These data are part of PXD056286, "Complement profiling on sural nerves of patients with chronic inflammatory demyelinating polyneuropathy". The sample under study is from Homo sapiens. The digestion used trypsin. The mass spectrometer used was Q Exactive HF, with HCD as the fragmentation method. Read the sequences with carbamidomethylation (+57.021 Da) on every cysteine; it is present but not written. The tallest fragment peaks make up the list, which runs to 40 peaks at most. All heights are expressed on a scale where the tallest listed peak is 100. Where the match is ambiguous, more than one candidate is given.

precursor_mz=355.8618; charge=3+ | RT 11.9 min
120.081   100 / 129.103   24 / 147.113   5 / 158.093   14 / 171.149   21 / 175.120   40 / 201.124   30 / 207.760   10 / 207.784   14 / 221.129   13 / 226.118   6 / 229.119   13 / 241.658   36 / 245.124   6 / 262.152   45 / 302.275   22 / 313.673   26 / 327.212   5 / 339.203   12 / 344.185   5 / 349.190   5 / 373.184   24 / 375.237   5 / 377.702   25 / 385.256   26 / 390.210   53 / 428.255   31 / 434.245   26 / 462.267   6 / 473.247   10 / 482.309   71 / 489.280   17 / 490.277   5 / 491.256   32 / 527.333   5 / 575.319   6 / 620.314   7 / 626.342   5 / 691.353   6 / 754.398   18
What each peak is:
175.120 y1 +R
262.152 y2 +S
390.210 y3 +Q
491.256 y4 +T
428.255 b4
575.319 b5 +F
158.093 y1-NH3
245.124 y2-NH3
373.184 y3-NH3
473.247 y4-H2O
620.314 y5-H2O
691.353 y6-H2O
226.118 b2-H2O
339.203 b3-H2O
120.081 imm. F
Interpretation: DKLAFTQSR
Chance of being right: 99%
Alternative assignments: n/a
Modifications: none
Elemental formula: C46H76N14O15
Precursor mass error: +2.0 ppm
Intensity explained: 47%
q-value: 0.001
Protein: Laminin subunit alpha-4 (LAMA4, Q16363)
Protein positions: 1038-1046
Protein's organism: Homo sapiens
Precursor neutral mass: 1064.564 Da
Residues the ladder does not order: D1-A4